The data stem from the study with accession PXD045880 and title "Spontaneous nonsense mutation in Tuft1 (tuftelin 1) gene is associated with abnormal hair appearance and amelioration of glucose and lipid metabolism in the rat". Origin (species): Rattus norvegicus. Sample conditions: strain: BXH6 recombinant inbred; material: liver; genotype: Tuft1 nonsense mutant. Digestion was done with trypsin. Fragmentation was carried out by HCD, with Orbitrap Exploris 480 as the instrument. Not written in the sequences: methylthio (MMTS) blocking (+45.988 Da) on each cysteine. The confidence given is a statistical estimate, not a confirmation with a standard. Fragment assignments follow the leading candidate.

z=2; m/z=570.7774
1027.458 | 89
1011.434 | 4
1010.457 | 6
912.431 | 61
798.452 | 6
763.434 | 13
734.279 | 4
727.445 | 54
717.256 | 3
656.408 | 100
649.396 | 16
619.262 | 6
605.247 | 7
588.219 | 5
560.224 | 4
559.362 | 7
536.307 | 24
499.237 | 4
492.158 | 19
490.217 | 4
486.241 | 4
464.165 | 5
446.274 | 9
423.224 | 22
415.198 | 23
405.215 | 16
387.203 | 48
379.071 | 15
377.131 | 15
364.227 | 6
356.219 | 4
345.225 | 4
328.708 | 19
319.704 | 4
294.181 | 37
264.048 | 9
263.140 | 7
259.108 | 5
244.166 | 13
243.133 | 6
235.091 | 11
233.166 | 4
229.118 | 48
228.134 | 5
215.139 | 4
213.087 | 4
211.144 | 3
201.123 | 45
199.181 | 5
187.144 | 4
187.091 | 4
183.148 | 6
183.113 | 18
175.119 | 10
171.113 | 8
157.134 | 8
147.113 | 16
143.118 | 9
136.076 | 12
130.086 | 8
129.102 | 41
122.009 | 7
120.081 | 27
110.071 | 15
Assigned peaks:
147.11	y1
294.18	y2
423.22	y3
536.31	y4
649.40	y5
763.43	y6
912.43	y7
1027.46	y8
229.12	b2
492.16	b4
605.25	b5
129.10	y1-H2O
130.09	y1-NH3
405.22	y3-H2O
588.22	b5-NH3
201.12	a2
464.17	a4
215.14	internal-LE-CO
228.13	internal-NL
243.13	internal-LE
264.05	internal-CN
356.22	internal-LLE
377.13	internal-CNL
379.07	internal-DCN
490.22	internal-CNLL
120.08	imm. F
Call: IDCNLLEFK
Conf.: secure
Elemental formula: C50H81N11O15S2
Error: +4.2 ppm
Matched intensity: 54%
Bonds covered: 8 of 8
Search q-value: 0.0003
Neutral mass: 1139.540 Da
Order not fixed by the main ion series: none